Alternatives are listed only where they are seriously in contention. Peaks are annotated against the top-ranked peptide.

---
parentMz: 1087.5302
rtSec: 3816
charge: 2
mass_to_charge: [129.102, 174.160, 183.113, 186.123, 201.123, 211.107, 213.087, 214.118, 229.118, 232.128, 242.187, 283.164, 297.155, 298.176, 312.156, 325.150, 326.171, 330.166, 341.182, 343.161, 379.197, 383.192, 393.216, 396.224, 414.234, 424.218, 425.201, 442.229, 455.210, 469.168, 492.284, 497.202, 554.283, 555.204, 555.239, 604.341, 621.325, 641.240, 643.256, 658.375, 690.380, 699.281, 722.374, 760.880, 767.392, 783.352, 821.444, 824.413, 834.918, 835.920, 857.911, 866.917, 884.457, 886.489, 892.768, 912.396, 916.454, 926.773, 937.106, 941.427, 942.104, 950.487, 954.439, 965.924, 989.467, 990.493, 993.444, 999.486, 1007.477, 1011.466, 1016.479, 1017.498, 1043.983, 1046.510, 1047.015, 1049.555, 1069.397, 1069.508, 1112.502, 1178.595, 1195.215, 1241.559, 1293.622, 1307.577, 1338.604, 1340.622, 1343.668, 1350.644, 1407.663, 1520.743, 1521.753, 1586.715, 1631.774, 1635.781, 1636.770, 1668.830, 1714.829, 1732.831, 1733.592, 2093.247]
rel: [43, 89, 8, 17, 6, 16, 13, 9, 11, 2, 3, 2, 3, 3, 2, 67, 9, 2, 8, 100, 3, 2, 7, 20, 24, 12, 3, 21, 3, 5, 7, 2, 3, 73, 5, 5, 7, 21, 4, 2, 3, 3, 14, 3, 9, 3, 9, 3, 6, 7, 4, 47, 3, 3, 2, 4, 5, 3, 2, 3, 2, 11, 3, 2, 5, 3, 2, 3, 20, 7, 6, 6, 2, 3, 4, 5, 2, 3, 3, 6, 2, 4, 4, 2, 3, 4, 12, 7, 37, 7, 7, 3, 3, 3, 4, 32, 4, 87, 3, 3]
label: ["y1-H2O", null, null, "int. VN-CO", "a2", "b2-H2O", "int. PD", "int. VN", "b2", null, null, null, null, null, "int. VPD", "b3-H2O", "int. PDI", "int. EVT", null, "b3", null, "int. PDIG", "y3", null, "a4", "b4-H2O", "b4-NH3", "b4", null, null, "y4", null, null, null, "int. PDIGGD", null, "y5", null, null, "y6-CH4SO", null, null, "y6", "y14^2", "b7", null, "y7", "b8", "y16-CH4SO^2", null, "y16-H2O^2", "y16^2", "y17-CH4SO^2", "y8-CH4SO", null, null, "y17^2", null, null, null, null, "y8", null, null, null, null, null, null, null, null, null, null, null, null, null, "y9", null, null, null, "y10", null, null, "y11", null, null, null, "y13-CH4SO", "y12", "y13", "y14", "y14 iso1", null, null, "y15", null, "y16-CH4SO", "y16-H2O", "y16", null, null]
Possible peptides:
1) EVNVPDIGGDEVEVTEVM(ox)VK - 0.99
Modifications: oxidation on M18; Formula: C92H152N22O36S; Calculated monoisotopic mass: 2173.0460 Da; Precursor mass error: -0.1 ppm; Intensity explained: 64%; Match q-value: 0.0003; Observed mass: 2173.046 Da

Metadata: The proteins had been digested by trypsin. MS instrument: Q Exactive HF.